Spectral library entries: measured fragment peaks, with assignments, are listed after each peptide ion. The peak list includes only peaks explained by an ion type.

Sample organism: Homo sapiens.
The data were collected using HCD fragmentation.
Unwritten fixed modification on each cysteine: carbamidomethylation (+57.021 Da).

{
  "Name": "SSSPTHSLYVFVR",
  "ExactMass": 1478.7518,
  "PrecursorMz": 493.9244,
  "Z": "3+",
  "peakList": {"1121.604": [0.14, "y9"], "1020.552": [0.16, "y8"], "883.499": [0.73, "y7"], "796.472": [0.34, "y6"], "696.865": [0.13, "y12^2"], "683.386": [0.54, "y5"], "653.348": [0.38, "y11^2"], "609.833": [0.26, "y10^2"], "561.309": [0.17, "y9^2"], "520.324": [0.41, "y4"], "510.780": [0.34, "y8^2"], "423.198": [0.17, "int(SPTH)"], "421.254": [0.58, "y3"], "244.093": [0.14, "b3-H2O"], "201.123": [0.16, "int(SL)"], "175.119": [0.24, "y1"], "175.071": [0.37, "b2"], "173.128": [0.12, "int(SL-CO)"], "157.060": [0.31, "b2-H2O"], "147.076": [0.60, "a2"], "136.075": [0.55, "imm. Y"], "120.081": [1.00, "imm. F"], "110.071": [0.89, "imm. H"]}
}
How sure: 99%

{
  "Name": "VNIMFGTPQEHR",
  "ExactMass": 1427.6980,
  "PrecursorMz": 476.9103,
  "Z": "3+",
  "peakList": {"1102.516": [0.14, "y9"], "971.476": [0.44, "y8"], "953.469": [0.05, "y8-H2O"], "824.407": [0.50, "y7"], "806.393": [0.06, "y7-H2O"], "767.382": [0.10, "y6"], "666.336": [1.00, "y5"], "649.315": [0.06, "y5-NH3"], "569.283": [0.16, "y4"], "551.763": [0.06, "y9^2"], "542.756": [0.05, "y9-H2O^2"], "486.240": [0.18, "y8^2"], "441.223": [0.15, "y3"], "403.700": [0.10, "y7-H2O^2"], "384.195": [0.08, "y6^2"], "375.191": [0.14, "y6-H2O^2"], "359.177": [0.06, "int(NIM)"], "333.671": [0.48, "y5^2"], "327.204": [0.08, "b3"], "312.180": [0.24, "y2"], "310.178": [0.05, "b3-NH3"], "306.147": [0.05, "int(FGT)"], "279.118": [0.11, "int(MF)"], "251.123": [0.25, "int(MF-CO)"], "245.133": [0.06, "int(IM)"], "228.136": [0.15, "int(NI)"], "226.120": [0.06, "int(PQ)"], "217.138": [0.20, "int(IM-CO)"], "214.120": [0.65, "b2"], "205.098": [0.11, "int(FG)"], "200.141": [0.28, "int(NI-CO)"], "197.093": [0.16, "b2-NH3"], "186.125": [0.07, "a2"], "175.120": [0.19, "y1"], "120.082": [0.21, "imm. F"]}
}
How sure: 99%

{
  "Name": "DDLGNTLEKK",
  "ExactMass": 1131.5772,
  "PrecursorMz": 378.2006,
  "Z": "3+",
  "peakList": {"789.445": [0.49, "y7"], "772.421": [0.14, "y7-NH3"], "732.427": [0.15, "y6"], "618.383": [0.36, "y5"], "517.334": [0.24, "y4"], "451.770": [0.43, "y8^2"], "404.251": [0.30, "y3"], "395.228": [1.00, "y7^2"], "386.715": [0.25, "y7-NH3^2"], "386.237": [0.24, "y3-H2O"], "366.717": [0.12, "y6^2"], "358.205": [0.13, "y6-NH3^2"], "275.209": [0.39, "y2"], "273.120": [0.12, "int(GNT)"], "258.146": [0.14, "int(EK)"], "240.134": [0.21, "int(EK-H2O)"], "231.062": [0.35, "b2"], "203.067": [0.58, "a2"], "172.071": [0.19, "int(GN)"], "147.113": [0.32, "y1"], "130.087": [0.18, "y1-NH3"], "129.103": [0.58, "y1-H2O"], "102.056": [0.18, "imm. E"]}
}
How sure: 99%